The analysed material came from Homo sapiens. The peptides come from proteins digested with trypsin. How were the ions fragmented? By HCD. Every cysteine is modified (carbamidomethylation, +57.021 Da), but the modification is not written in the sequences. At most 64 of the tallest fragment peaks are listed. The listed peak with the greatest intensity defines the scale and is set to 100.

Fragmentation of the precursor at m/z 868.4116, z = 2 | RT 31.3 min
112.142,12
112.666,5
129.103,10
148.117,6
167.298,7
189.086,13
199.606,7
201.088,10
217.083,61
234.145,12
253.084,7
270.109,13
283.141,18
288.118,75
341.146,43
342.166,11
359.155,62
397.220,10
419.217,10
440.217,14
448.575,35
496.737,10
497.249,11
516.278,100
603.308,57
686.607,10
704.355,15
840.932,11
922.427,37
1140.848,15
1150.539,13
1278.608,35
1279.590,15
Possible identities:
* SEAAVGAEVSMTSPGQSK	0.99
Error: -0.5 ppm; Share of listed intensity explained: 76%; Cleavages seen: 10 of 17; From protein: Dual specificity tyrosine-phosphorylation-regulated kinase 4 (DYRK4, Q9NR20); Taxon: Homo sapiens; Residues whose order the peaks leave open: S1-E2, G6-A7, E8-V9, S10-M11, P14-Q16, S17-K18
Peaks accounted for: {"y2": 234.145, "y5": 516.278, "y6": 603.308, "y7": 704.355, "y9": 922.427, "y11": 1150.539, "y13": 1278.608, "b2": 217.083, "b3": 288.118, "b4": 359.155, "y1-H2O": 129.103, "b3-H2O": 270.109, "b4-H2O": 341.146, "b5-H2O": 440.217, "a2": 189.086, "int. EA": 201.088, "int. PGQ": 283.141}